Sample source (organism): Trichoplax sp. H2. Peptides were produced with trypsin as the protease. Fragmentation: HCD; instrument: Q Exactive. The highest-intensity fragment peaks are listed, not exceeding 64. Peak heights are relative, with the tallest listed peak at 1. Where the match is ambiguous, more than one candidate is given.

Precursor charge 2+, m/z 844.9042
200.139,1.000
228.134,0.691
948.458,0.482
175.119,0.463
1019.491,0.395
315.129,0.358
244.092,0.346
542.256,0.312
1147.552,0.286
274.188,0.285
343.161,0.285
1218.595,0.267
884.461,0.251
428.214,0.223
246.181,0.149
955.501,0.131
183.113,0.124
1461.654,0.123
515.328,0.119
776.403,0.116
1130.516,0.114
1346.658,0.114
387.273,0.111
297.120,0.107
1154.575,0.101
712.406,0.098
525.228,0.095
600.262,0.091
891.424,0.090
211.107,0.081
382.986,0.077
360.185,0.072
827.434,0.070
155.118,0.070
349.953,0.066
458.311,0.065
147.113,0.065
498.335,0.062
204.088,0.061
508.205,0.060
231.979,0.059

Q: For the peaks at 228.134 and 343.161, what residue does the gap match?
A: The gap comes to 115.027. The residue that fits is aspartate (D), residue mass 115.027.

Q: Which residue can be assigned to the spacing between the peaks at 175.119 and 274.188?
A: The residue mass of valine (V) is 99.068, which matches the gap of 99.069.

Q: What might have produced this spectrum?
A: NLDQAQAGDNM[+15.9949]GALVR (almost certain)

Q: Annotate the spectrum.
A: y1 = 175.119, a2 = 200.139, b2-NH3 = 211.107, b2 = 228.134, internal-DQ = 244.092, y2 = 274.188, internal-DQA = 315.129, b3 = 343.161, y3 = 387.273, internal-LDQA = 428.214, y4 = 458.311, y5 = 515.328, b5-NH3 = 525.228, b5 = 542.256, y7-CH4SO = 712.406, y7 = 776.403, y8-CH4SO = 827.434, y9-CH4SO = 884.461, y8 = 891.424, y9 = 948.458, y10-CH4SO = 955.501, y10 = 1019.491, y11-NH3 = 1130.516, y11 = 1147.552, y12 = 1218.595, y13 = 1346.658, y14 = 1461.654